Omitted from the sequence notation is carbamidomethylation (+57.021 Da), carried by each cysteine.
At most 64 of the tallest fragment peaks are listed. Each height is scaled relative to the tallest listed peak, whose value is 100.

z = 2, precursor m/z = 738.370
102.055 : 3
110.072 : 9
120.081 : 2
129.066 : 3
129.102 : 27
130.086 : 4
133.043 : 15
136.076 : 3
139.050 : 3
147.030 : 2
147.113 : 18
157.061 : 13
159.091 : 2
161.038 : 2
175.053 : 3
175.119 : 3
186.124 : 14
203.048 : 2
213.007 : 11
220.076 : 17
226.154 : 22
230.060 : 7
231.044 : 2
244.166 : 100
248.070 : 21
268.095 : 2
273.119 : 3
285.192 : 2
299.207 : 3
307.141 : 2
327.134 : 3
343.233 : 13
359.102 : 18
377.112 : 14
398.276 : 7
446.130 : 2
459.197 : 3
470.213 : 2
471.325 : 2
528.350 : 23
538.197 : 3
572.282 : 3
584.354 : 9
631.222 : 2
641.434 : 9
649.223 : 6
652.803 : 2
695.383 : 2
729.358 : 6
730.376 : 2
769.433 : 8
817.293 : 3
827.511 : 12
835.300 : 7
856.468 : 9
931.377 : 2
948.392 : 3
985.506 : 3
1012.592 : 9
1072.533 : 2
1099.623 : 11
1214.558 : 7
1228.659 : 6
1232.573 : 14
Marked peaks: y1 at 147.113, y2 at 244.166, y3 at 343.233, y4 at 471.325, y5 at 528.350, y6 at 641.434, y7 at 827.511, y9 at 1012.592, y10 at 1099.623, y11 at 1228.659, b2 at 248.070, b3 at 377.112, b6 at 649.223, b7 at 835.300, b8 at 948.392, b11 at 1232.573, y1-H2O at 129.102, y1-NH3 at 130.086, y2-H2O at 226.154, b2-H2O at 230.060, b3-H2O at 359.102, b4-H2O at 446.130, b7-H2O at 817.293, b11-H2O at 1214.558, a1 at 133.043, a2 at 220.076, precursor-H2O 2+ at 729.358, int. GK at 186.124, int. SGQ at 273.119, int. GKV at 285.192, int. IGK at 299.207, int. IGKV at 398.276, int. SGQW at 459.197, Imm-E at 102.055, Imm-W at 159.091
Interpretation: CSESGQWIGKVPK
Estimated probability: 99%
PTMs: only the fixed ones
Formula: C64H102N18O20S
Intensity explained: 79%
From protein: Sushi, von Willebrand factor type A, EGF and pentraxin domain-containing protein 1 (DPMN_082738, A0A9D3Y9T2)

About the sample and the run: In terms of species, the sample is from Dreissena polymorpha. Peptides were produced with trypsin as the protease. Measured on Q Exactive HF.